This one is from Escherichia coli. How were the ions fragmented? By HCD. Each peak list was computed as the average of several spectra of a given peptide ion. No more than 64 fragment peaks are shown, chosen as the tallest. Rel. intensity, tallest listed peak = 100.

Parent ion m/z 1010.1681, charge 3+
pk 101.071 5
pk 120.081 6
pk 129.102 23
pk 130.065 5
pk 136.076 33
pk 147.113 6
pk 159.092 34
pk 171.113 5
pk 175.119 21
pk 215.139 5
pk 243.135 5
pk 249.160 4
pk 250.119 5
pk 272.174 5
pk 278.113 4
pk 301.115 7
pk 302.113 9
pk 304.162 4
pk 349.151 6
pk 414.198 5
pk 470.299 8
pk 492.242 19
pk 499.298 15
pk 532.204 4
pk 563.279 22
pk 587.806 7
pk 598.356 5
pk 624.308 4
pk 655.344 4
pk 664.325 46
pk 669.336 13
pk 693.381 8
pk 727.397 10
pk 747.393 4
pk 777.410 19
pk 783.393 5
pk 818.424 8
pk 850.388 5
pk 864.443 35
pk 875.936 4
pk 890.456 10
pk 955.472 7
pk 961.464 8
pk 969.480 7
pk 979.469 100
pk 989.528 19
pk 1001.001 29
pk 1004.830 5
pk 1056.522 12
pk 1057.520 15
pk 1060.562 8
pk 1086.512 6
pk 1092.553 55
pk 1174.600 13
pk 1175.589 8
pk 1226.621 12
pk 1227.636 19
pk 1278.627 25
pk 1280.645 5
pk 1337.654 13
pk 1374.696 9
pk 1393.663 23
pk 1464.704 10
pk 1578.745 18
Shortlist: {"IEKVQEYVANYINADWIDSLTATSER": "99%"}
PTMs: none | Theoretical neutral mass: 3027.4825 Da | Backbone bonds with an ion: 22 of 25
Ions assigned: 101.071 imm(Q), 136.076 imm(Y), 159.092 imm(W), 171.113 int VA, 175.119 y1, 215.139 a2, 243.135 b2, 250.119 int NY-CO, 278.113 int NY, 301.115 int NAD, 302.113 int DW, 304.162 y2, 349.151 int ANY, 414.198 int INAD, 470.299 b4, 492.242 y4, 563.279 y5, 587.806 b10^2, 598.356 b5, 664.325 y6, 669.336 b11^2, 727.397 b6, 777.410 y7, 818.424 b14^2, 864.443 y8, 875.936 b15^2, 890.456 b7, 961.464 y9-H2O, 979.469 y9, 989.528 b8, 1060.562 b9, 1092.553 y10, 1174.600 b10, 1175.589 b10 M+1, 1278.627 y11, 1337.654 b11, 1393.663 y12, 1464.704 y13, 1578.745 y14